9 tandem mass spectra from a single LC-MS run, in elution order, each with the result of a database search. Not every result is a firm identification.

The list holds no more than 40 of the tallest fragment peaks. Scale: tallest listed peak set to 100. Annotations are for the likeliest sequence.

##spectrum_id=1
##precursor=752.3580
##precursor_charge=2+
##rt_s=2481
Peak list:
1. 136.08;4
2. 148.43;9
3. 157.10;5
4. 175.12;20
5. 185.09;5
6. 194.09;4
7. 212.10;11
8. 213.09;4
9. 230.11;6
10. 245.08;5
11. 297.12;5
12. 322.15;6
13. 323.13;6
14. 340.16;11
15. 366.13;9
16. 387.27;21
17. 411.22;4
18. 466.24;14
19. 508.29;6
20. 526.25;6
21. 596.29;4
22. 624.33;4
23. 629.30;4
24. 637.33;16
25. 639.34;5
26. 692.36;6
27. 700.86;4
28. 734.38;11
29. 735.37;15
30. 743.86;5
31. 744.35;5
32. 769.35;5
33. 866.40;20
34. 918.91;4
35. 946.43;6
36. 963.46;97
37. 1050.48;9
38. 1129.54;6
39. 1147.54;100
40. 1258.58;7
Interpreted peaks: no ion series assigned
ID: not identified

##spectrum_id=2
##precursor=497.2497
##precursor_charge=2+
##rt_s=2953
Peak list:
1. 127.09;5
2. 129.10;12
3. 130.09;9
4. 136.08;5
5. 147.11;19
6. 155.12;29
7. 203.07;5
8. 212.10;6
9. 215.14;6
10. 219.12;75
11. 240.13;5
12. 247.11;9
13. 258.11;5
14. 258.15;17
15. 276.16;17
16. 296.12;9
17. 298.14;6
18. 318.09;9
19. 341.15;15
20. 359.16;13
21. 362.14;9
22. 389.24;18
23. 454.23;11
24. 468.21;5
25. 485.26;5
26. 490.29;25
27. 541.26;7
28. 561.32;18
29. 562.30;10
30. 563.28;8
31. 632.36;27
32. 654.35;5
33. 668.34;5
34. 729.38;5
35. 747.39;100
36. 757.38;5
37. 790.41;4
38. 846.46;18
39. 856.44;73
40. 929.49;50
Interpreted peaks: no ion series assigned
ID: no confident match

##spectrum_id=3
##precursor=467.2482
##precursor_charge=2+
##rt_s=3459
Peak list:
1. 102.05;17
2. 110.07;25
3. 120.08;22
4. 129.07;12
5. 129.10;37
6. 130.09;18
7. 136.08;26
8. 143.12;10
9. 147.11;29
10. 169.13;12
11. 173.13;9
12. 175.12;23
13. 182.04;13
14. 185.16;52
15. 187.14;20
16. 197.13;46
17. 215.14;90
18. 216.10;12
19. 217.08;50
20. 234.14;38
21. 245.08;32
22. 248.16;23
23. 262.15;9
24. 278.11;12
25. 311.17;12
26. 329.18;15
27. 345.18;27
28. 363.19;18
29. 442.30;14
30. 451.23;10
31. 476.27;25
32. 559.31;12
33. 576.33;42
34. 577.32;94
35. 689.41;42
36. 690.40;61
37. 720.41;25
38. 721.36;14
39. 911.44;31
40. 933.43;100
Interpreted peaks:
y(1): 147.11
y(2): 234.14
y(3): 363.19
y(4): 476.27
b(3): 329.18
y(1)-H2O: 129.10
y(1)-NH3: 130.09
y(3)-H2O: 345.18
b(3)-H2O: 311.17
Imm-E: 102.05
ID: QVTEIESK [low, 60%] / SVDGVIESK [very low, 30%]
Different peptides fit this precursor.

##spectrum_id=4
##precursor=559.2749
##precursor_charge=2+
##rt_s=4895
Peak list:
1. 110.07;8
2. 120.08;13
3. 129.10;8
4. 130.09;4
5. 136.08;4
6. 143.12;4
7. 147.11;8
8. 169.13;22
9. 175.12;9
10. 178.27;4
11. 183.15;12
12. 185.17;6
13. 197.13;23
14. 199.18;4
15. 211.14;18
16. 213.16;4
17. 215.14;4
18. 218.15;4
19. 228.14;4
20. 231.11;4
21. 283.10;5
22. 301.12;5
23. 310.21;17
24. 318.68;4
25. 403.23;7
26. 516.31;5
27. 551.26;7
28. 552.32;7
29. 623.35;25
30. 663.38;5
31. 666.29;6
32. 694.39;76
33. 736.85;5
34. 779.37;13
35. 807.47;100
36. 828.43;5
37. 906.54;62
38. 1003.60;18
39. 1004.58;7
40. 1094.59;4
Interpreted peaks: no ion series assigned
ID: unassigned
Seems to contain ions of: LPVIAATIYR (2+, m/z 558.84): y(1) 175.12, b(2) 211.14, b(3) 310.21, y(4) 552.32, y(5) 623.35, y(6) 694.39, y(7) 807.47, y(8) 906.54, y(9) 1003.60

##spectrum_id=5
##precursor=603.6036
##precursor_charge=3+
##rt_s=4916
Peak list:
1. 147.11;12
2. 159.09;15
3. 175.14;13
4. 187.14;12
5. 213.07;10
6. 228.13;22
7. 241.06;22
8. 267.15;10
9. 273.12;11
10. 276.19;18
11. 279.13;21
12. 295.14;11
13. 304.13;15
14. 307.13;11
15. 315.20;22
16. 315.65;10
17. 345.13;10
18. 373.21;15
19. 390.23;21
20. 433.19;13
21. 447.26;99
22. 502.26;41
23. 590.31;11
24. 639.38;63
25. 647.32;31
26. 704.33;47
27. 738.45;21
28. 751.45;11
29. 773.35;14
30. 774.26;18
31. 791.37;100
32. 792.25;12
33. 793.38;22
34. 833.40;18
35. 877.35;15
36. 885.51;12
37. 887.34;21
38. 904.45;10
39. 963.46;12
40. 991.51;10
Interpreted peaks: no ion series assigned
ID: no reliable match

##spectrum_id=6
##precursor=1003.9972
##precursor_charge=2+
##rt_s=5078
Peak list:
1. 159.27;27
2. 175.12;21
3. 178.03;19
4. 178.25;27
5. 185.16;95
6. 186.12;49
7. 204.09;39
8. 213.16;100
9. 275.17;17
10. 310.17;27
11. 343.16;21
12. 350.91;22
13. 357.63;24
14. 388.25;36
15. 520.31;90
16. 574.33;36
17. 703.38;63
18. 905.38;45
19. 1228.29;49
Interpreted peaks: no ion series assigned
ID: no confident match

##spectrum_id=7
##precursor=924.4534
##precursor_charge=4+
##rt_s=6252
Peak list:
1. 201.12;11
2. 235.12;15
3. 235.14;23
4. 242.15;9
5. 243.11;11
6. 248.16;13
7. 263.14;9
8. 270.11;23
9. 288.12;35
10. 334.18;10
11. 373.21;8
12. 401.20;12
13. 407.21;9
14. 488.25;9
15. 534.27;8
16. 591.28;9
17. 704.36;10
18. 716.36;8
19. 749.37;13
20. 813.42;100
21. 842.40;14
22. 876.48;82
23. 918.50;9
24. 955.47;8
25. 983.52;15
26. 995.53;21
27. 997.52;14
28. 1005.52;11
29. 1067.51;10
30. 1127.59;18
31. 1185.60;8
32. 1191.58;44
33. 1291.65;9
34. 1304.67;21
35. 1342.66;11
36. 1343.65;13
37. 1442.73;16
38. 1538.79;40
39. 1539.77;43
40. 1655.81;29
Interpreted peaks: no ion series assigned
ID: unknown
Seems to contain ions of: ATDLQWIAVYAPHIADEPPTGYITK (3+, m/z 924.14): y(2) 248.16, b(3) 288.12, b(4) 401.20, y(8) 876.48, y(9) 1005.52, y(11) 1191.58, y(12) 1304.67, y(14) 1538.79

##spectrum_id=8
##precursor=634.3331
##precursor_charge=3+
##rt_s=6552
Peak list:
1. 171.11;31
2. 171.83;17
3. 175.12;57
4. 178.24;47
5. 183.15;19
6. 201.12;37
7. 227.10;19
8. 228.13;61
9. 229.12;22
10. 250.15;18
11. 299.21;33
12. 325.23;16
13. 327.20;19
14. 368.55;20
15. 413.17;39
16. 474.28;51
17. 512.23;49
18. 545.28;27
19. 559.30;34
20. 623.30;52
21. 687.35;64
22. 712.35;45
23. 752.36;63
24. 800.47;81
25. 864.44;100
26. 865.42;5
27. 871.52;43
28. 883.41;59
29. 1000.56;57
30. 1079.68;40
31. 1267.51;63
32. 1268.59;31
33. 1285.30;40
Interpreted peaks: no ion series assigned
ID: no confident match

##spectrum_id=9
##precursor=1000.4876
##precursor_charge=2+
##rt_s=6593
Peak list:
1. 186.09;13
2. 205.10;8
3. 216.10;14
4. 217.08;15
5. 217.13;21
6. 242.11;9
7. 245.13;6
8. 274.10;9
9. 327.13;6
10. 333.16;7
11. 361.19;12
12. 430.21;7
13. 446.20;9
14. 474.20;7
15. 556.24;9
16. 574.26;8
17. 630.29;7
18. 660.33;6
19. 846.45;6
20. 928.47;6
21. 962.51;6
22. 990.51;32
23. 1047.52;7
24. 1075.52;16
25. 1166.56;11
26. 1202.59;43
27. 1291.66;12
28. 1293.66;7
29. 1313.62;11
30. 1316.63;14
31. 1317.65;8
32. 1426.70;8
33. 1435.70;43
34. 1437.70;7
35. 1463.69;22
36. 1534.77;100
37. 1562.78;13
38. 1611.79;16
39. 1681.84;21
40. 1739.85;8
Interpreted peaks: no ion series assigned
ID: unknown

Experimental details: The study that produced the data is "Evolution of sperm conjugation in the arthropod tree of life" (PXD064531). Sample conditions: organism: Cuerna striata; material: spermatostyles (pooled from several males); extract: SDS-PAGE gel slice, in-gel tryptic digest; fraction: gel slice 3. Proteins were digested with trypsin. Analysis was carried out on Orbitrap Fusion Lumos.